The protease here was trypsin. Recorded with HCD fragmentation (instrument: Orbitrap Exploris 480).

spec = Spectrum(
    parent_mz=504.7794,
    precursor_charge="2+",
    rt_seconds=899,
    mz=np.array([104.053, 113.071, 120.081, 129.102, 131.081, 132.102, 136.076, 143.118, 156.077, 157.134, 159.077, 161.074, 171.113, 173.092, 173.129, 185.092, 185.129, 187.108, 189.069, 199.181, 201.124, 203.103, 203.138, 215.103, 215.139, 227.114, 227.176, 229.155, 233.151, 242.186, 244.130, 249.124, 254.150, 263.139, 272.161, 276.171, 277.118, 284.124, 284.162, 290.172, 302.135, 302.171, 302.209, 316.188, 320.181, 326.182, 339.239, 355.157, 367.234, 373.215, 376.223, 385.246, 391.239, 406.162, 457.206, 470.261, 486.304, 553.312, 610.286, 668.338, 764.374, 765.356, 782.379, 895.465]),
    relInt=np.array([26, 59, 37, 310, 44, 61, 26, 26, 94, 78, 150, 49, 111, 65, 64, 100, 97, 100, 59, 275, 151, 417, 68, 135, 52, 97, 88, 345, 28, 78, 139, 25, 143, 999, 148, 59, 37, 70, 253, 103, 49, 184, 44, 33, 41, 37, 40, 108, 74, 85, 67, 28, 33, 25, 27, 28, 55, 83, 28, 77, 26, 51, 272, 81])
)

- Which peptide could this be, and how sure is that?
  1. ILNDGGLVAH (confidence 99%)

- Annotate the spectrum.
    156.08 y1
  199.18 a2
  227.11 y2
  227.18 b2
  326.18 y3
  553.31 y6
  668.34 y7
  764.37 y8-H2O
  765.36 y8-NH3
  782.38 y8
  895.47 y9

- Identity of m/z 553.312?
  The identity of the m/z 553.312 peak is y6: the last 6 residues (GGLVAH), charge 1+.

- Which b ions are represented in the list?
  b2.